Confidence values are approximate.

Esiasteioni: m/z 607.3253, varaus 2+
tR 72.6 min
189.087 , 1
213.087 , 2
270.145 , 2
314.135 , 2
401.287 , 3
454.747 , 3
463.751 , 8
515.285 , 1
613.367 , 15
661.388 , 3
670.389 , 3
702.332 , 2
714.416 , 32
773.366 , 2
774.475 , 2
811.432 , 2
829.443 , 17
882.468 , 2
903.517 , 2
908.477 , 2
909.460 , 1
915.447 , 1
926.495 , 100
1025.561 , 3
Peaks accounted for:
* 401.287 = y3 +LLR
* 613.367 = y5 +PD
* 714.416 = y6 +T
* 829.443 = y7 +D
* 926.495 = y8 +P
* 463.751 = y8^2
* 1025.561 = y9 +V
* 189.087 = b2 +TS
* 811.432 = y7-H2O
* 908.477 = y8-H2O
* 909.460 = y8-NH3
* 454.747 = y8-H2O^2
* 270.145 = b3-H2O
* 213.087 = internal PD
* 314.135 = internal PDT
First choice: TSVPDTPDLLR
Chance of being right: 99%
Alternatives: none in contention
Intensity explained: 91%
Cleavages seen: 6 of 10
From protein: Nebulin (Neb, A0A571BF58)
Organism: Mus musculus
Neutral mass: 1212.636 Da
Termini: one end was not made by the enzyme
Order not shown by the fragments: T1-S2, P7-D8, L9-R11

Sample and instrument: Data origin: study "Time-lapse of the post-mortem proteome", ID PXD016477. In terms of species, the sample is from Mus musculus. Sample details: strain: CBB6F1; material: mandible (dentary); genotype: wild type; treatment: post-mortem at 21 °C; time: 24 h post-mortem. Protease for the digest: trypsin. Instrument of acquisition: Q Exactive.